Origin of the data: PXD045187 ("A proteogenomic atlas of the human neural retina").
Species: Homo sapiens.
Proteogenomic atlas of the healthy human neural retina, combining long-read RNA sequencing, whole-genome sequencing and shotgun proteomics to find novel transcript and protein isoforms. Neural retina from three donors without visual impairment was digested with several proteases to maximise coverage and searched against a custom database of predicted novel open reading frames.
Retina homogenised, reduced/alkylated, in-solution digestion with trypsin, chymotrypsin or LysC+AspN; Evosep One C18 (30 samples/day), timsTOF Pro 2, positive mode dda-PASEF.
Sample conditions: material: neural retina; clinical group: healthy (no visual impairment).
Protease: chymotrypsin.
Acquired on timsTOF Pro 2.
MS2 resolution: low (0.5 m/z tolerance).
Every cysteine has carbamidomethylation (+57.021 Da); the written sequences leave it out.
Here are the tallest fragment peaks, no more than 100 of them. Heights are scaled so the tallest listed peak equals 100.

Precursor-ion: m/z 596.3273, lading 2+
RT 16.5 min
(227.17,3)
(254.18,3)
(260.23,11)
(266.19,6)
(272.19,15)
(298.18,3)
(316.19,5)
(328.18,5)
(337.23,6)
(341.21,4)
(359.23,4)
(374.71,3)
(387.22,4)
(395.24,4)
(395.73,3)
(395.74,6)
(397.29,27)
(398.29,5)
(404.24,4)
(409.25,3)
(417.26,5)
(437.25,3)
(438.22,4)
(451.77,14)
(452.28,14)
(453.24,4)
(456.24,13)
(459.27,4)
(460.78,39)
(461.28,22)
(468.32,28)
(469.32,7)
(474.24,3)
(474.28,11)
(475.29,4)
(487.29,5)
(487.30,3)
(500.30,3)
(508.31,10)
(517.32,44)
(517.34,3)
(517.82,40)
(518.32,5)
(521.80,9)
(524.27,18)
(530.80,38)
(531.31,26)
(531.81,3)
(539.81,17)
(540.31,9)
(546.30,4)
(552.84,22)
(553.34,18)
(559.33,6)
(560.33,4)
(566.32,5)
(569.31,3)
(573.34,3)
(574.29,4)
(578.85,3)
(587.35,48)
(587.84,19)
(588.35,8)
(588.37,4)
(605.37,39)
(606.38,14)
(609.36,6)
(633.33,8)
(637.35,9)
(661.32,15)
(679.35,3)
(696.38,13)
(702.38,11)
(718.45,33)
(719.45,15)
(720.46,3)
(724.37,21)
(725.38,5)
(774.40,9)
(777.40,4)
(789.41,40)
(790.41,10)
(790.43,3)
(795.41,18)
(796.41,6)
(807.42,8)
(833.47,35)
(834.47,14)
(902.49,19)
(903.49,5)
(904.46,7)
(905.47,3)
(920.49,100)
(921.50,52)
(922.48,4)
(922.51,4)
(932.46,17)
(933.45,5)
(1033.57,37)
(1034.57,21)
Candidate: SALSDLHAHKL (99%)
PTMs: none
Explained intensity: 59%
Backbone bonds with an ion: 10 of 10
Protein: Hemoglobin subunit alpha (HBA1, P69905)
Protein positions: 82-92
Observed mass: 1190.640 Da
Residues whose order the peaks leave open: none
Matched peaks:
ion	m/z
y2	260.23
y3	397.29
y4	468.32
y5	605.37
y6	718.45
y7	833.47
y8	920.49
y8++	460.78
y9	1033.57
y9++	517.32
y10++	552.84
b3	272.19
b4	359.23
b5	474.28
b7	724.37
b8	795.41
b9	932.46
b10++	530.80
y8-H2O	902.49
b3-H2O	254.18
b4-H2O	341.21
b5-H2O	456.24
b6-H2O	569.31
b8-H2O	777.40
a6	559.33
a7	696.38
a9	904.46
y3 isotope	398.29
y4 isotope	469.32
b5 isotope	475.29
y5 isotope	606.38
y6 isotope	719.45
b7 isotope	725.38
b8 isotope	796.41
y7 isotope	834.47
y8 isotope	921.50
b9 isotope	933.45
y9 isotope	1034.57